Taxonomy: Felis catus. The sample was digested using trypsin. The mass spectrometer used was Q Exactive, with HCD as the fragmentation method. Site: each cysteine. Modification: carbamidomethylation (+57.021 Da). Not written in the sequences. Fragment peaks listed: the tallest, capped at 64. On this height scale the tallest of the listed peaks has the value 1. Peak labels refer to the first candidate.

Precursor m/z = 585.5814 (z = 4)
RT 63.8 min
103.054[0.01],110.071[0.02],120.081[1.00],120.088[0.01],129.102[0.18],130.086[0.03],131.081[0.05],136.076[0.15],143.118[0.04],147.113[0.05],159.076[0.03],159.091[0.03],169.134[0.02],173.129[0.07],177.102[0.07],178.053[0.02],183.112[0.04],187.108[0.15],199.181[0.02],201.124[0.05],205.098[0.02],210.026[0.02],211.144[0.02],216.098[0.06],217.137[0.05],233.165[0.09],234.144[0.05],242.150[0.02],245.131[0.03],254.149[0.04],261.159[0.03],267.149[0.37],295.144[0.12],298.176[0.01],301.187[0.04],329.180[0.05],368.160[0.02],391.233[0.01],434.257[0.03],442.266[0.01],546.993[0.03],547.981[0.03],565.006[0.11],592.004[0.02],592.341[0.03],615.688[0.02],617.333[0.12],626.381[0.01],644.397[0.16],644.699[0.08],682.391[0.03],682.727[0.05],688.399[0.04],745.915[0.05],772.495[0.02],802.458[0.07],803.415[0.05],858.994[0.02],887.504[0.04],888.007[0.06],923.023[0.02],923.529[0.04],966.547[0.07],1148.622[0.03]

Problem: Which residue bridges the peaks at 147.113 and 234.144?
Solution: Between the peaks lies a gap of 87.031, matching serine (S), for which the residue mass is 87.032.

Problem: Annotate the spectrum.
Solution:
120.081  imm F
129.102  y1-H2O
130.086  y1-NH3
131.081  int. SA-CO
147.113  y1
159.076  int. SA
173.129  int. LS-CO
183.112  int. LS-H2O
201.124  int. LS
211.144  int. PL
216.098  int. SAG
233.165  int. FL-CO
234.144  y2
242.150  int. AGL
261.159  int. FL
267.149  a2
295.144  b2
298.176  int. PLS
329.180  int. LSAG
434.257  y4
592.004  y16+++
592.341  y16+++ iso1
615.688  y17+++
626.381  y6-H2O
644.397  y6
644.699  y18+++
682.391  y19+++
682.727  y19+++ iso1
688.399  y12++
745.915  y13++
772.495  y7
802.458  y14++
858.994  y15++
887.504  y16++
888.007  y16++ iso1
923.023  y17++
923.529  y17++ iso1
966.547  y18++
1148.622  y10

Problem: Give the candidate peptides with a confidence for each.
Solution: FFLSAGLIDKVDNFKPLSLSK
Conf.: high, 99%